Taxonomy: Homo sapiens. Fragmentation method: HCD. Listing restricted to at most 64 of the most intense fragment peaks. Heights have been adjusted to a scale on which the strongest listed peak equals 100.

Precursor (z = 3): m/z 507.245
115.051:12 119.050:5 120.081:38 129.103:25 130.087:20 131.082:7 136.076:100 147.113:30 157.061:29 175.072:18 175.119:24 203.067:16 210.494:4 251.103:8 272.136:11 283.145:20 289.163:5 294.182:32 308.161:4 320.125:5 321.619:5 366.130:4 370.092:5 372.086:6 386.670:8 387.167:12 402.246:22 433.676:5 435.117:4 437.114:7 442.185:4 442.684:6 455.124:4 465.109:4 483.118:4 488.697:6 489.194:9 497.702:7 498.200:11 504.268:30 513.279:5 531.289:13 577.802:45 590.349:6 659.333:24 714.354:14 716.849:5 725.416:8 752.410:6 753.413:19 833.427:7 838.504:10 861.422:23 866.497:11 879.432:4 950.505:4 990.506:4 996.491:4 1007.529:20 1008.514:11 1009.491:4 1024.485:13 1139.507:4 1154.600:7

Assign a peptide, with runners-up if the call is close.
SDYFGNGRVTEFK (confident)

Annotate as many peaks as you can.
147.11 → y_1+ +K
294.18 → y_2+ +F
950.51 → y_8+
1007.53 → y_9+ +G
504.27 → y_9++
1154.60 → y_10+ +F
577.80 → y_10++
659.33 → y_11++ +Y
716.85 → y_12++ +D
203.07 → b_2+ +SD
366.13 → b_3+ +Y
129.10 → y_1-H2O+
130.09 → y_1-NH3+
990.51 → y_9-NH3+
175.07 → a_2+
120.08 → Imm-F
136.08 → Imm-Y

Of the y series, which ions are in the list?
y1, y2, y8, y9, y10, y11 and y12.